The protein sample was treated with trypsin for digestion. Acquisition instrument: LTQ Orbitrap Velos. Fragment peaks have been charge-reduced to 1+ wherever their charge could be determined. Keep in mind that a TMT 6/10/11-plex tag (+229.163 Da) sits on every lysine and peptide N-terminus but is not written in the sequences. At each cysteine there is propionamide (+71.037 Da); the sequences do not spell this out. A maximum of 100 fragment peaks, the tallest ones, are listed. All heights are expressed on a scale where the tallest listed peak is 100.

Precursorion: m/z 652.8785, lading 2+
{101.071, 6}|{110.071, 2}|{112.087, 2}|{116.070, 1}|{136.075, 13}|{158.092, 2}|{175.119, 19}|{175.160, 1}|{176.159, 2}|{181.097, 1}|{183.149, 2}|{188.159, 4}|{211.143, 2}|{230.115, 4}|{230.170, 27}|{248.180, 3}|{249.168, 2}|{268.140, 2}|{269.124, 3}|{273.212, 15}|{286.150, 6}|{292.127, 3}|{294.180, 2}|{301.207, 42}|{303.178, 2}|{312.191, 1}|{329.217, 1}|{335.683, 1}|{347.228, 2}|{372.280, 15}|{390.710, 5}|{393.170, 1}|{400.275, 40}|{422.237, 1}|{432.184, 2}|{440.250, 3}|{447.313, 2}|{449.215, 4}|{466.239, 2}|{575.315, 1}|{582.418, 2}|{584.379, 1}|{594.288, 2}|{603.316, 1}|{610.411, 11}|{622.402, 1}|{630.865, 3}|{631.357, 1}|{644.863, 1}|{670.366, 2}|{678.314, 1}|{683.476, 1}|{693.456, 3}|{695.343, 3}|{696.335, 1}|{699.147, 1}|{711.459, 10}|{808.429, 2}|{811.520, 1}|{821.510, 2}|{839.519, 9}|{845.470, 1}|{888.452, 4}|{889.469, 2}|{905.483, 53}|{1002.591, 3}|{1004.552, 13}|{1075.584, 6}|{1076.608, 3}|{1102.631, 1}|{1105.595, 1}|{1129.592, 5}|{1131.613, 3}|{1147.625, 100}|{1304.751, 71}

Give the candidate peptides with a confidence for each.
* AVPLTQYQR	99%

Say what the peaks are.
175.119 [y1+] | 303.178 [y2+] | 466.239 [y3+] | 695.343 [y5+] | 808.429 [y6+] | 905.483 [y7+] | 1004.552 [y8+] | 301.207 [b1+] | 400.275 [b2+] | 610.411 [b4+] | 711.459 [b5+] | 839.519 [b6+] | 158.092 [y1-NH3+] | 286.150 [y2-NH3+] | 449.215 [y3-NH3+] | 678.314 [y5-NH3+] | 888.452 [y7-NH3+] | 821.510 [b6-H2O+] | 273.212 [a1+] | 372.280 [a2+] | 582.418 [a4+] | 811.520 [a6+] | 1304.751 [parent+] | 183.149 [int. PL-CO] | 211.143 [int. PL] | 230.115 [int. TQ] | 292.127 [int. QY] | 294.180 [int. PLT-H2O] | 312.191 [int. PLT] | 440.250 [int. PLTQ] | 603.316 [int. PLTQY] | 101.071 [imm Q] | 112.087 [imm R-NH3] | 136.075 [imm Y] | 230.170 [cleaved tag]

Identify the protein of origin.
MAP6 domain-containing protein 1 (Map6d1, Q14BB9), residues 63 to 71.

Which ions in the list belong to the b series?
b1, b2, b4, b5 and b6.

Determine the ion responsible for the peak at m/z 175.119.
What appears at m/z 175.119 is y1+, namely the last residue (R), charge 1+.